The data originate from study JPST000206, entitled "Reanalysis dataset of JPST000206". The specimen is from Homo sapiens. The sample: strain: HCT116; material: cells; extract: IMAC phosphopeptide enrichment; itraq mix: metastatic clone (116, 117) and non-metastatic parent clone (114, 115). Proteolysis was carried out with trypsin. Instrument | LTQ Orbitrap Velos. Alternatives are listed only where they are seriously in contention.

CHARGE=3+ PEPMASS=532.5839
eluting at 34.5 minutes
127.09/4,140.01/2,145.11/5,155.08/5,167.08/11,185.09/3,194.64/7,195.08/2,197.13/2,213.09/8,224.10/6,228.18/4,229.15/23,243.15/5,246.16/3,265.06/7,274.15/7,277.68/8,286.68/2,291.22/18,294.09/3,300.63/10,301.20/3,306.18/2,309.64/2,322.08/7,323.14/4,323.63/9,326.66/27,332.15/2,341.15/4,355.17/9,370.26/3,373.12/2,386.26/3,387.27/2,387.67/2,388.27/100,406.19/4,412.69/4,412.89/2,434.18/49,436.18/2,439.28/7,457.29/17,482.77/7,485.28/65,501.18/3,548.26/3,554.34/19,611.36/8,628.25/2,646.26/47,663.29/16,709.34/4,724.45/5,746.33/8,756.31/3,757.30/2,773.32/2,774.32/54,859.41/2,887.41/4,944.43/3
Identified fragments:
ion	m/z
y(1) +K[iTRAQ4plex]	291.22
y(2) +P	388.27
y(2)^2	194.64
y(4)^2 +PS[Phospho]	326.66
y(5) +G	709.34
y(5)^2	355.17
b(1) +[iTRAQ4plex]-E	274.15
b(2) +C[Carbamidomethyl]	434.18
b(4) +PD	646.26
b(5) +Q	774.32
b(6) +L	887.41
b(7) +G	944.43
y(2)-H2O	370.26
y(3)-H3PO4	457.29
y(3)-H3PO4^2	229.15
y(4)-H3PO4	554.34
y(4)-H3PO4^2	277.68
y(5)-H3PO4	611.36
y(5)-H3PO4^2	306.18
y(6)-H3PO4	724.45
b(4)-H2O	628.25
b(5)-H2O	756.31
b(5)-NH3	757.30
a(1)	246.16
a(2)	406.19
a(5)	746.33
a(6)	859.41
int. GP-CO	127.09
int. GP	155.08
int. PD-CO	185.09
int. PD	213.09
int. PS[Phospho]	265.06
int. GPS[Phospho]	322.08
int. PDQ	341.15
int. C[Carbamidomethyl]PD	373.12
int. C[Carbamidomethyl]PDQ	501.18
intact tag	145.11
Likeliest peptide: [iTRAQ4plex]-EC[Carbamidomethyl]PDQLGPS[Phospho]PK[iTRAQ4plex]
ID confidence: firm, 99%
Mods: an iTRAQ 4-plex tag on the N-terminus, carbamidomethylation on C2, phosphorylation on S9 and an iTRAQ 4-plex tag on K11 | Formula: C59[13C]6H107N16[15N]2O24PS | Mass error: -0.5 ppm | Backbone bonds with an ion: 8 of 10 | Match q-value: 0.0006 | Source protein: Nuclear receptor coactivator 2 (NCOA2, Q15596) | Protein positions: 21-31 | Protein's organism: Homo sapiens | Observed mass: 1594.730 Da